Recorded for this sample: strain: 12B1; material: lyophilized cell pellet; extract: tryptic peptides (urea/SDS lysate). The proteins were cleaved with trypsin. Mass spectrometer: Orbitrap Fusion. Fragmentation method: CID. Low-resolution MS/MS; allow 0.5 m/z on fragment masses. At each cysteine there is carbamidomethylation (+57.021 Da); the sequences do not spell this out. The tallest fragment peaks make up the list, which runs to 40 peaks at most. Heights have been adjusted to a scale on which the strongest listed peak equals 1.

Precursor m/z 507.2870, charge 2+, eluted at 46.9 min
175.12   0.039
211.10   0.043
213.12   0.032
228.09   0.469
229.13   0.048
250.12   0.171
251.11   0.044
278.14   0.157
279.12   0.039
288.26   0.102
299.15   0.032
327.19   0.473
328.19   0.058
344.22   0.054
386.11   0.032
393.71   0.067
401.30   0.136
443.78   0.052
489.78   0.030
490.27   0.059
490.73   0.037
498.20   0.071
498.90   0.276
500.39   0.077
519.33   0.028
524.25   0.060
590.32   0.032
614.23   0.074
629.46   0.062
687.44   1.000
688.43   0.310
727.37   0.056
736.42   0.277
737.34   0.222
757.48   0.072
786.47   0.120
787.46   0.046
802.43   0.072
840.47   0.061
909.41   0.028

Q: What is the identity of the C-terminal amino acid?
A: Arginine, R.

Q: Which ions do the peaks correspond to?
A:
175.12 → y_1
288.26 → y_2
519.33 → y_5
590.32 → y_6
687.44 → y_7
344.22 → y_7++
786.47 → y_8
393.71 → y_8++
228.09 → b_2
327.19 → b_3
211.10 → b_2-NH3
299.15 → a_3
688.43 → y_7 iso1
787.46 → y_8 iso1

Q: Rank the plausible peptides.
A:
  LNVPAGSSIR (0.99)

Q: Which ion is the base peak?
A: m/z 687.44 corresponds to y_7, i.e. the last 7 residues (PAGSSIR), charge 1+.

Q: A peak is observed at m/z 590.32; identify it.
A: The peak at m/z 590.32 is y_6: the last 6 residues (AGSSIR), charge 1+.